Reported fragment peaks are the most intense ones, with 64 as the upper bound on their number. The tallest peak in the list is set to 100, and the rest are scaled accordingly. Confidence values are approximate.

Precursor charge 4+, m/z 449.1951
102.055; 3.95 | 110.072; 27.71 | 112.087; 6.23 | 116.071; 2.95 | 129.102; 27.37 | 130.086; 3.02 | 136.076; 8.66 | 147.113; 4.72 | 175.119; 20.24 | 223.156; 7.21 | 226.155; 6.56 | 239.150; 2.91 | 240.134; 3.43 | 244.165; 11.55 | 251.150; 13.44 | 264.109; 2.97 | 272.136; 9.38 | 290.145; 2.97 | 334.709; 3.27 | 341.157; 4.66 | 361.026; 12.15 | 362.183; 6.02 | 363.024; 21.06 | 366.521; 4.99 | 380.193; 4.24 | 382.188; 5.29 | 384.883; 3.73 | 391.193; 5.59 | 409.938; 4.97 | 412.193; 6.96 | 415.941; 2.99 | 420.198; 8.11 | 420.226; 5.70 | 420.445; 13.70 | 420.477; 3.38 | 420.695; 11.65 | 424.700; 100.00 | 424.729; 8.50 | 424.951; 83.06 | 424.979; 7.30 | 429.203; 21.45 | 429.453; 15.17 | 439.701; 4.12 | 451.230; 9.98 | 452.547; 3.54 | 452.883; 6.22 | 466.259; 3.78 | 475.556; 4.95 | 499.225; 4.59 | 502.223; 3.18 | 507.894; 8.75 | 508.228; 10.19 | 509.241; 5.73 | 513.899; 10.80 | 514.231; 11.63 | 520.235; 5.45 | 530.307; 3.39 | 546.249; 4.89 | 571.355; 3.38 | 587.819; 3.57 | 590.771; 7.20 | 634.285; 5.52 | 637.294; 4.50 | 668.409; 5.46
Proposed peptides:
  RDS[Phospho]ASYRDRSETDR: 70%
  RDSAS[Phospho]YRDRSETDR: 20%
  RDSASY[Phospho]RDRSETDR: 5%
The fragments leave the site open.
From protein: Probable ATP-dependent RNA helicase DDX17 (DDX17, Q92841)
Protein positions: 597-610
Neutral mass: 1792.751 Da
Ions assigned, taking the likeliest candidate: 102.055 (imm E), 112.087 (imm R-NH3), 136.076 (imm Y), 175.119 (y1), 272.136 (b2), 290.145 (y2), 341.157 (b3-H3PO4), 382.188 (y6++), 391.193 (y3), 412.193 (b4-H3PO4), 424.700 (parent-H3PO4++++), 424.951 (parent-H3PO4++++ M+1), 439.701 (y7++), 452.547 (y11+++), 499.225 (b5-H3PO4), 502.223 (y4-H2O), 509.241 (y8-NH3++), 520.235 (y4), 590.771 (y9-NH3++), 634.285 (y10-NH3++)

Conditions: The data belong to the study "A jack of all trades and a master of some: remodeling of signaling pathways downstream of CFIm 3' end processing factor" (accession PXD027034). The sample originates from Homo sapiens. Sample details: material: cultured cells (cell line). Analysis was carried out on Q Exactive HF.